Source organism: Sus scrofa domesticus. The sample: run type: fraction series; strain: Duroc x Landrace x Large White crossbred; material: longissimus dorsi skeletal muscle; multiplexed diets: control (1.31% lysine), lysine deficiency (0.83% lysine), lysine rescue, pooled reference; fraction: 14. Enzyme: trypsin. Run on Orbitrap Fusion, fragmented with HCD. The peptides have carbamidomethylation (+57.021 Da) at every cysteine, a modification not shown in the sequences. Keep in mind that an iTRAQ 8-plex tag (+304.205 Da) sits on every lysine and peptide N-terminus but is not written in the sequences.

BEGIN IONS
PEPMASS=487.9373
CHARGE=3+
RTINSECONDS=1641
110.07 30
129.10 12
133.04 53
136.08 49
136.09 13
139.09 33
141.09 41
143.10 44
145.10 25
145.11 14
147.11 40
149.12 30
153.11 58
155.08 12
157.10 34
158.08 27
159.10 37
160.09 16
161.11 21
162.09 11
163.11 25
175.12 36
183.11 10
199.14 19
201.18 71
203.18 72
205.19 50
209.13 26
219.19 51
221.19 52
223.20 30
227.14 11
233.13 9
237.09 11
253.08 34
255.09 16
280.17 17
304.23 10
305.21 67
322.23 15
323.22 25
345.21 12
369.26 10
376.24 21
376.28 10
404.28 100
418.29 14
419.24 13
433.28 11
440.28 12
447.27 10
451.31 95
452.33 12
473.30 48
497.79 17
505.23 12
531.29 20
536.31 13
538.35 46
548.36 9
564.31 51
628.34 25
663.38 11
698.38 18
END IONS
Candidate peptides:
#1 VCVTCSK (0.99)
Modifications: only the fixed ones
Chemical formula: C47[13C]14H108N16[15N]2O18S2
Precursor mass error: -2.7 ppm
Matched intensity: 22%
Bond coverage: 6 of 6
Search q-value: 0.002
Termini: one end was not made by the enzyme
Order not shown by the fragments: none
Marked peaks: C(cam) immonium 133.04; a1 376.28; b1 404.28; y1 451.31; a2 536.31; y2 538.35; b2 564.31; b3 663.38; y3 698.38